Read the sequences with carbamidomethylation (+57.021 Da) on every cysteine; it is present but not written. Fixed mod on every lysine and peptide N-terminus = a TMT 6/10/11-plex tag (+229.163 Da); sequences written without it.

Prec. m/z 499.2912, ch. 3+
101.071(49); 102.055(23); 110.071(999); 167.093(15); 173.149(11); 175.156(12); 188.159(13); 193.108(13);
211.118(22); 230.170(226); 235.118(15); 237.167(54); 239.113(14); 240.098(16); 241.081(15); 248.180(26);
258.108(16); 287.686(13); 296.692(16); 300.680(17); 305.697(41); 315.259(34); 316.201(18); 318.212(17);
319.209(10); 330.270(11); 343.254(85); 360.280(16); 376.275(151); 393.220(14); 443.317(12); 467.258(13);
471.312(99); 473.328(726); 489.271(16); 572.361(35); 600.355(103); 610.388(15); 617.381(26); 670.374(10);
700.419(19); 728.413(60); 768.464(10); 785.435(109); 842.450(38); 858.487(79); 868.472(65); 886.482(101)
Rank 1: LQEQGTHPK - 0.99
Mods: only the fixed ones; Elemental formula: C60[13C]8H112N16[15N]2O19; Calculated monoisotopic mass: 1494.8560 Da; Share of listed intensity explained: 90%; Backbone bonds with an ion: 8 of 8; Protein match: Myosin-9 (MYH9, A0A669EBV6); Species: Oreochromis niloticus; Order not shown by the fragments: none
Fragment ions:
- 376.275: y1
- 473.328: y2
- 237.167: y2 2+
- 610.388: y3
- 305.697: y3 2+
- 343.254: b1
- 471.312: b2
- 600.355: b3
- 728.413: b4
- 785.435: b5
- 886.482: b6
- 868.472: b6-H2O
- 315.259: a1
- 443.317: a2
- 572.361: a3
- 700.419: a4
- 858.487: a6
- 211.118: int. TH-CO
- 235.118: int. HP
- 239.113: int. TH
- 240.098: int. QE-H2O
- 258.108: int. QE
- 101.071: imm(Q)
- 102.055: imm(E)
- 110.071: imm(H)
- 230.170: tag ion

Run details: This sample is of Oreochromis niloticus niloticus origin. Sample details: fraction: 10. Proteins were subjected to digestion with trypsin. Instrument used: Q Exactive. Fragmentation used: HCD.